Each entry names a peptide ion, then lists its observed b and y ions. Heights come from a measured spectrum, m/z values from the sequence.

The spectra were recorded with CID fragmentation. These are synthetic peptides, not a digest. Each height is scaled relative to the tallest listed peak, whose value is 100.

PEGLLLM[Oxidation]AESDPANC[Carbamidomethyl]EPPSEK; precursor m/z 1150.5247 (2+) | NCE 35
397.208 3 b4
460.240 4 y4
510.292 5 b5
557.293 43 y5
623.376 8 b6
686.336 4 y6
770.412 5 b7
841.449 4 b8
846.366 7 y7
952.424 3 y17^2
960.409 9 y8
970.491 13 b9
1031.446 2 y9
1037.477 2 y19^2
1057.523 7 b10
1101.998 1 y20^2
1128.499 100 y10
1172.550 51 b11
1243.526 13 y11
1330.558 21 y12
1340.640 7 b13
1454.683 5 b14
1459.601 15 y13
1530.638 19 y14
1614.714 5 b15
1677.673 14 y15
1743.756 41 b16
1790.757 9 y16
1840.809 3 b17
1903.841 4 y17

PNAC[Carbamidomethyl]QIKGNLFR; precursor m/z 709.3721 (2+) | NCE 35
212.103 4 b2
283.140 13 b3
322.187 9 y2
435.271 9 y3
443.171 9 b4
549.314 9 y4
568.306 17 y9^2
571.229 17 b5
603.824 61 y10^2
606.336 100 y5
660.846 48 y11^2
684.313 30 b6
734.431 70 y6
812.408 17 b7
847.515 35 y7
975.573 26 y8
1096.557 9 b10
1135.604 17 y9
1206.641 13 y10
1243.625 9 b11

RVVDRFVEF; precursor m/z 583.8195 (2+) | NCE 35
166.086 2 y1
256.177 2 b2
295.129 3 y2
313.690 14 b5^2
355.245 8 b3
387.224 6 b6^2
394.197 1 y3
436.759 20 b7^2
470.272 100 b4
501.280 81 b8^2
505.769 7 y8^2
541.266 4 y4
626.373 2 b5
697.367 96 y5
812.394 8 y6
911.462 8 y7
1001.553 3 b8
1010.531 13 y8

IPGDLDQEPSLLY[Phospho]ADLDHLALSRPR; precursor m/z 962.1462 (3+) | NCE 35
383.193 18 b4
406.759 7 y7^2
428.273 4 y3
475.288 100 y8^2
496.277 7 b5
515.305 14 y4
532.802 11 y9^2
589.344 39 y10^2
611.304 29 b6
628.389 14 y5
646.857 7 y11^2
682.376 18 y12^2
699.426 21 y6
739.362 11 b7
803.891 7 y13^2
812.510 14 y7
860.433 18 y14^2
868.405 50 b8
916.975 4 y15^2
949.569 18 y8
1009.017 86 y17^2
1036.964 4 b18^2
1052.490 4 b10
1064.596 36 y9
1073.538 18 y18^2
1093.506 11 b19^2
1129.025 71 b20^2
1137.568 14 y19^2
1165.573 4 b11
1177.680 14 y10
1185.567 14 b21^2
1195.081 18 y20^2
1229.083 4 b22^2
1251.623 25 y21^2
1278.658 4 b12
1309.136 4 y22^2
1337.647 46 y23^2
1707.751 7 b15
1935.862 7 b17

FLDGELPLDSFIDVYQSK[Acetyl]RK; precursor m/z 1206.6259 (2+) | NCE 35
473.319 3 y3
560.352 12 y4
562.251 7 b5
663.364 2 y10^2
675.335 17 b6
688.410 10 y5
706.880 13 y11^2
764.394 2 y12^2
772.388 2 b7
851.473 36 y6
869.462 57 y14^2
885.472 4 b8
926.004 39 y15^2
950.542 65 y7
990.525 3 y16^2
1000.499 23 b9
1019.036 69 y17^2
1055.523 2 b18^2
1065.569 37 y8
1076.550 23 y18^2
1087.531 6 b10
1133.573 6 b19^2
1178.653 19 y9
1234.599 5 b11
1325.721 11 y10
1347.683 5 b12
1412.753 100 y11
1462.710 12 b13
1527.780 18 y12
1561.778 5 b14
1640.864 3 y13
1724.842 3 b15
1737.917 68 y14
1851.001 5 y15
1852.900 3 b16

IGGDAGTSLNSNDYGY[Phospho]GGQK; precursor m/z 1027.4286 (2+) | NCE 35
332.193 1 y3
343.161 6 b4
389.214 25 y4
414.198 3 b5
471.220 10 b6
572.267 4 b7
584.719 5 y10^2
632.244 18 y5
641.740 15 y11^2
659.299 10 b8
689.265 61 y6
698.282 7 y12^2
741.798 4 y13^2
772.384 26 b9
792.322 7 y14^2
820.833 9 y15^2
852.329 86 y7
856.352 46 y16^2
886.427 20 b10
913.865 14 y17^2
942.376 20 y18^2
967.356 36 y8
970.887 23 y19^2
973.458 13 b11
1081.399 30 y9
1087.501 8 b12
1168.431 78 y10
1202.528 46 b13
1282.474 100 y11
1365.592 4 b14
1395.558 37 y12
1422.613 6 b15
1482.590 76 y13
1583.637 15 y14
1640.659 33 y15
1665.643 12 b16
1711.696 8 y16
1722.664 3 b17
1779.686 6 b18
1907.744 9 b19

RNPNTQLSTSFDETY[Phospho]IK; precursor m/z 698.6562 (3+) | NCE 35
241.627 1 b4^2
260.197 11 y2
271.151 3 b2
292.151 5 b5^2
356.180 8 b6^2
367.162 2 y5^2
368.204 3 b3
412.722 27 b7^2
456.238 19 b8^2
482.247 5 b4
498.210 44 y7^2
503.227 53 y3
506.762 11 b9^2
541.726 75 y8^2
550.278 22 b10^2
583.295 20 b5
592.250 41 y9^2
604.274 27 y4
623.812 18 b11^2
635.766 42 y10^2
681.326 100 b12^2
692.308 7 y11^2
711.353 24 b6
733.317 17 y5
745.847 32 b13^2
756.337 5 y12^2
796.371 63 b14^2
806.861 10 y13^2
824.437 32 b7
848.344 77 y6
863.882 5 y14^2
911.469 20 b8
912.409 10 y15^2
917.886 63 b15^2
969.430 2 y16^2
974.428 40 b16^2
995.412 56 y7
1012.517 9 b9
1082.444 38 y8
1099.549 3 b10
1183.492 19 y9
1270.524 16 y10
1383.608 4 y11

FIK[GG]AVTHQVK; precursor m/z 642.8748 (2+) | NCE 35
246.181 4 y2
261.160 6 b2
356.211 5 y6^2
374.240 5 y3
391.730 2 y7^2
456.259 2 b7^2
503.298 50 b3
511.299 15 y4
512.799 100 y8^2
520.288 13 b8^2
569.341 32 y9^2
574.335 9 b4
612.346 40 y5
673.403 9 b5
711.415 26 y6
774.451 6 b6
782.452 73 y7
911.510 10 b7
1024.590 24 y8
1039.568 9 b8
1138.637 20 b9

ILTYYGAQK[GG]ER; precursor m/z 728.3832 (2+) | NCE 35
227.175 3 b2
304.162 7 y2
328.223 9 b3
373.201 3 y5^2
401.712 2 y6^2
483.244 32 y7^2
491.286 4 b4
546.299 27 y3
564.775 30 y8^2
576.806 2 b9^2
615.299 73 y9^2
641.327 5 b10^2
654.350 17 b5
671.841 50 y10^2
674.358 27 y4
711.371 67 b6
745.395 22 y5
782.408 3 b7
802.417 100 y6
910.467 6 b8
965.480 71 y7
1128.543 15 y8
1152.605 11 b9
1229.591 27 y9
1281.647 7 b10